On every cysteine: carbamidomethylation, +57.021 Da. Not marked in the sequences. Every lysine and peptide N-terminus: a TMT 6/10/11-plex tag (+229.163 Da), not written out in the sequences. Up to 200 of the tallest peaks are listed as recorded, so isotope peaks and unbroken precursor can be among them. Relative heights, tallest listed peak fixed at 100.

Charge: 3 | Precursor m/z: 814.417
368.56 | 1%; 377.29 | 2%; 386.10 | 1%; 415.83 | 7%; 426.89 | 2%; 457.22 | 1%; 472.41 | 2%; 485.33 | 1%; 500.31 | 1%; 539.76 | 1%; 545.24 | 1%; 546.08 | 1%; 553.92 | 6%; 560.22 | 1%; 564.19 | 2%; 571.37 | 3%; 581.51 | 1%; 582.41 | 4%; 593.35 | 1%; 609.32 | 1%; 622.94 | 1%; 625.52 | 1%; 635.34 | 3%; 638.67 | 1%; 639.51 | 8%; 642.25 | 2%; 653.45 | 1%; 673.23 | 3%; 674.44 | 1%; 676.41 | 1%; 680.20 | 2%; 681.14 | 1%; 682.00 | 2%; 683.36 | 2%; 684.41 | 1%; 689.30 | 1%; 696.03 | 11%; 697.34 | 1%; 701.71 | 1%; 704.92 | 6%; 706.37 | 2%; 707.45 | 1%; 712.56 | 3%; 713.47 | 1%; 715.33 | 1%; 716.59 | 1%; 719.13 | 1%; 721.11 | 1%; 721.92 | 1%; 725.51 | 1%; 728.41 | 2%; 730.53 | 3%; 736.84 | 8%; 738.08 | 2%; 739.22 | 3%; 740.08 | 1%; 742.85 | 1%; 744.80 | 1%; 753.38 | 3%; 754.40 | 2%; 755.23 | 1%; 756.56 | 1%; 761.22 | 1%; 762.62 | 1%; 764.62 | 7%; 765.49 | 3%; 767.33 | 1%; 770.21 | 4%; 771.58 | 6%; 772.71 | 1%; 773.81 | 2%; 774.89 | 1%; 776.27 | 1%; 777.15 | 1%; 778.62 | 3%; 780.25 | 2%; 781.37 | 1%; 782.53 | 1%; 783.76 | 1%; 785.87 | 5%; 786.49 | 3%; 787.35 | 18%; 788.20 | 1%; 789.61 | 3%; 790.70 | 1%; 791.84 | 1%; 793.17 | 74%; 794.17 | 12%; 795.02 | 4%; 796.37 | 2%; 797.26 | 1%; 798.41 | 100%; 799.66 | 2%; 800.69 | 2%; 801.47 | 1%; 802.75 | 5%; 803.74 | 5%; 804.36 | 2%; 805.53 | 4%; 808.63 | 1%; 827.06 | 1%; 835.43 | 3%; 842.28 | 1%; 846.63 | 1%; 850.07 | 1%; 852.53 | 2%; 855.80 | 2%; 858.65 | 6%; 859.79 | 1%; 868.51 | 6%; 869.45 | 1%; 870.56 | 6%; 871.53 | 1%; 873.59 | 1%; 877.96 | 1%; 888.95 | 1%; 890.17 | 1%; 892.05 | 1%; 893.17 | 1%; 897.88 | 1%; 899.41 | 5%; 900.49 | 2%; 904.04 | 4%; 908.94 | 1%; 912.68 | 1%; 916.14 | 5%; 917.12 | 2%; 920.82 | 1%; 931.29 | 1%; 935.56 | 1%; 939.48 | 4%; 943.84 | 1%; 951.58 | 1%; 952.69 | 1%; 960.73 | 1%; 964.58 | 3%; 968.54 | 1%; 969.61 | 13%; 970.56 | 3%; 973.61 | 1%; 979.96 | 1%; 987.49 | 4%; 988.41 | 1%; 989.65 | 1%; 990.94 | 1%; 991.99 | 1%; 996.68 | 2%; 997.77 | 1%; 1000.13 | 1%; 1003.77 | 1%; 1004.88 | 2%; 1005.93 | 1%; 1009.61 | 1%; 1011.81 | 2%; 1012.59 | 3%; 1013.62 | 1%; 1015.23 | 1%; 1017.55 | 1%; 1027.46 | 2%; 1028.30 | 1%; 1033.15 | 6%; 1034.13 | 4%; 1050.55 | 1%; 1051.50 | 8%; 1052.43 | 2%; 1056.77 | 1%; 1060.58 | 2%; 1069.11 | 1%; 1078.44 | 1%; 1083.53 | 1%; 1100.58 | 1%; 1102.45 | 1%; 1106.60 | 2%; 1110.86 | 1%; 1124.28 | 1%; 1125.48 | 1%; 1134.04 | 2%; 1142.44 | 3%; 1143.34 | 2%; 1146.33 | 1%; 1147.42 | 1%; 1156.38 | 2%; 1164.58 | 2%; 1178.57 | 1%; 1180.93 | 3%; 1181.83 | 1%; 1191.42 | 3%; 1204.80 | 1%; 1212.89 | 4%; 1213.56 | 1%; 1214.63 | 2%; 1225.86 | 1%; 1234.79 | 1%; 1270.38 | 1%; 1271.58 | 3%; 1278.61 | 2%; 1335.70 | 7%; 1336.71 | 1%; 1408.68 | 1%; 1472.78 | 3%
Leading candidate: AGVNISVVHGNLSEEAANQM[Oxidation]R
How sure: 0.99
Modifications: oxidation on M20; Theoretical neutral mass: 2440.2332 Da; Cleavages seen: 14 of 20; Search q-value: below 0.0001; Species: Rattus norvegicus; Residues the ladder does not order: A1-N4, I5-S6, A17-N18, M20-R21
Fragment annotation: {"553.92": "b_9++", "571.37": "b_4", "582.41": "b_10++", "635.34": "y_5", "639.51": "b_11++", "696.03": "b_12++", "706.37": "y_6", "707.45": "y_6 M+1", "736.84": "y_13++", "771.58": "b_6", "772.71": "b_6 M+1", "786.49": "y_14++", "835.43": "y_7", "852.53": "b_7-H2O", "868.51": "b_15++", "870.56": "b_7", "871.53": "b_7 M+1", "904.04": "b_16++", "964.58": "y_8", "969.61": "b_8", "970.56": "b_8 M+1", "996.68": "b_18++", "1051.50": "y_9", "1052.43": "y_9 M+1", "1060.58": "b_19++", "1164.58": "y_10", "1335.70": "y_12", "1336.71": "y_12 M+1", "1472.78": "y_13"}

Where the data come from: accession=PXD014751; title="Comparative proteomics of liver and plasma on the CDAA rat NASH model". The sample analysed here came from Rattus norvegicus. The sample: strain: Han Wistar (RjHan:WI); time: 12 weeks on diet; diet: CDAA and CSAA animals mixed in one TMT plex. Proteins were cut into peptides with trypsin. The instrument in this experiment was Orbitrap Fusion Lumos; ions were fragmented by CID. MS2 resolution: low (0.5 m/z tolerance).